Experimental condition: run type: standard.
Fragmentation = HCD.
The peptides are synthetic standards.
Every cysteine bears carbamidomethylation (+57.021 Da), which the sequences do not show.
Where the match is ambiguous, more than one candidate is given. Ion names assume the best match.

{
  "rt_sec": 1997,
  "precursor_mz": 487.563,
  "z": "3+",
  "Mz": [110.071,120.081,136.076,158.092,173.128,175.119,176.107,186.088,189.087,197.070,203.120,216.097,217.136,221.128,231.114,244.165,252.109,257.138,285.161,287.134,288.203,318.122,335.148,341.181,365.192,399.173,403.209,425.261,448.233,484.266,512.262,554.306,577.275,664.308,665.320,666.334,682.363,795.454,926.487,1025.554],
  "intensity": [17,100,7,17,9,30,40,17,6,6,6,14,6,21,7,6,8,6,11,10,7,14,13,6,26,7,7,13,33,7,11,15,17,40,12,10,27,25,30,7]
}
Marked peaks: 110.071 imm(H), 120.081 imm(F), 158.092 y1-17, 175.119 y1, 252.109 internal NH, 318.122 y2-17, 335.148 y2, 365.192 b3, 448.233 y3, 484.266 a4, 512.262 b4, 577.275 y4, 664.308 y5, 666.334 b6
ID: INHFPGMSEICR 0.99
PTMs: only the fixed ones
Elemental formula: C62H97N19O18S2
Calculated mass: 1459.6700 Da
Matched intensity: 51%
Bond coverage: 8 of 11
Measured neutral mass: 1459.667 Da